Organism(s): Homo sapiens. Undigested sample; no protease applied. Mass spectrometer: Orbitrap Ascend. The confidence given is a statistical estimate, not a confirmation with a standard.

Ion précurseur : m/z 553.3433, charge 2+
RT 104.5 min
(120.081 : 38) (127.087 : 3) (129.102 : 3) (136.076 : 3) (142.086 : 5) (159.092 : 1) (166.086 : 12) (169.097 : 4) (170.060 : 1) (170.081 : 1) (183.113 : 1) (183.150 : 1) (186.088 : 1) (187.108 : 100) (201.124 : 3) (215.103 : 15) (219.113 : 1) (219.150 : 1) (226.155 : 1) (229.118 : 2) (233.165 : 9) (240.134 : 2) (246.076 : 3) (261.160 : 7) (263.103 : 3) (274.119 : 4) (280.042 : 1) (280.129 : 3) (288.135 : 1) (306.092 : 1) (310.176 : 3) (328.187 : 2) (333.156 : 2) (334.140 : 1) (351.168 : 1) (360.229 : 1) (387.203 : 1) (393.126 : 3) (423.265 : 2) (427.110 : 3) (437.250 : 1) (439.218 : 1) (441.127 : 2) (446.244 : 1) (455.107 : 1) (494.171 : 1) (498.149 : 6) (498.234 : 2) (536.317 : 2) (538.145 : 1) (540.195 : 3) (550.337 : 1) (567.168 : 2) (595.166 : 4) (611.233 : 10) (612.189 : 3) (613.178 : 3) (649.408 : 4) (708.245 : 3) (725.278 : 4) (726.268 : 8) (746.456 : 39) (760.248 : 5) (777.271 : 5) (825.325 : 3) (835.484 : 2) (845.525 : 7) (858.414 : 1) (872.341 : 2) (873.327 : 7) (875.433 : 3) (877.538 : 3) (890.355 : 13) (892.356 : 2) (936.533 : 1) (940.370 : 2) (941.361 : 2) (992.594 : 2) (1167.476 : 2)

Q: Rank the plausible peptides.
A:
1. IFVPLVVRY | 99%

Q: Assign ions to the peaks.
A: y3 +VRY (437.250); y4 +V (536.317); y5 +L (649.408); y6 +P (746.456); y7 +V (845.525); y7++ (423.265); y8 +F (992.594); b2 +IF (261.160); b3 +V (360.229); a2 (233.165); imm. F (120.081); imm. Y (136.076)